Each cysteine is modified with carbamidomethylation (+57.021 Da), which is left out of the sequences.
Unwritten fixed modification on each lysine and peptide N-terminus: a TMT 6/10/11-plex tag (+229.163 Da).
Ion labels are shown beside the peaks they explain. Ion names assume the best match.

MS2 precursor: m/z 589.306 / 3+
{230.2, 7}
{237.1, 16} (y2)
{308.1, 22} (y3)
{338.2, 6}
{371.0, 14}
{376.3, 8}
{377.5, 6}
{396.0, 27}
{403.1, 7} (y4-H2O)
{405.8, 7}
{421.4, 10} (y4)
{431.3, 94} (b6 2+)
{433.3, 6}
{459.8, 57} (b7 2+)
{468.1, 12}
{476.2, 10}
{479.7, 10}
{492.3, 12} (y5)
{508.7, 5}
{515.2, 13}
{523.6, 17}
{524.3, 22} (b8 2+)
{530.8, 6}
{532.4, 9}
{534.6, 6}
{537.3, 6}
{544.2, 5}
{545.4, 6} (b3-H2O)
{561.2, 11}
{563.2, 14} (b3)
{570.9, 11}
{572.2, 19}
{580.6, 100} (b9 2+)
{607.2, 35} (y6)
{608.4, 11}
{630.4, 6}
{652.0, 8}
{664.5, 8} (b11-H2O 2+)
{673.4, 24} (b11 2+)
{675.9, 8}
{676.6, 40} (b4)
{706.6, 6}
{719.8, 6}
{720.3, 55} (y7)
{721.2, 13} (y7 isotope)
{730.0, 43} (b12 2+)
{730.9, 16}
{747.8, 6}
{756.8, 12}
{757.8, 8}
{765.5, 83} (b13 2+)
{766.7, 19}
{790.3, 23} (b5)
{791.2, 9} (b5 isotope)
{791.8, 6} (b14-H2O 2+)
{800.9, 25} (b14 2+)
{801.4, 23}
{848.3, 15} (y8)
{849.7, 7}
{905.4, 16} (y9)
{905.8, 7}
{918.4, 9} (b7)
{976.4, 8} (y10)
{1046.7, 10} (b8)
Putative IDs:
- GEFINAGQIDALAAM(+15.99) (confident)
Modified residues: oxidation on M15 | Theoretical neutral mass: 1764.8919 Da | Cleavages seen: 12 of 14 | Peptide ends: one end was not made by the enzyme | Order not shown by the fragments: G1-F3

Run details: The specimen is from Paulinella chromatophora. Spatial proteomics (LOPIT-DC) of the amoeba Paulinella chromatophora to map protein localisation, including the recently acquired photosynthetic chromatophore organelle. Four independent cultures were lysed and fractionated by differential ultracentrifugation into 10 fractions plus whole cell lysate, which were TMT-labelled and pooled per replicate. Bead-beating lysis, differential centrifugation into 10 fractions plus lysate; protein aggregation capture with trypsin digestion; TMT 11-plex labelling and pooling; 8 peptide fractions by BioSPE PepFrac tips; Orbitrap Fusion Lumos. Conditions of this sample: material: cells; channels: 10 differential centrifugation fractions plus whole cell lysate. Enzymatic digestion was performed using trypsin. Fragmentation by CID; spectra measured on Orbitrap Fusion Lumos. Fragment masses are of low resolution, good to about 0.5 m/z.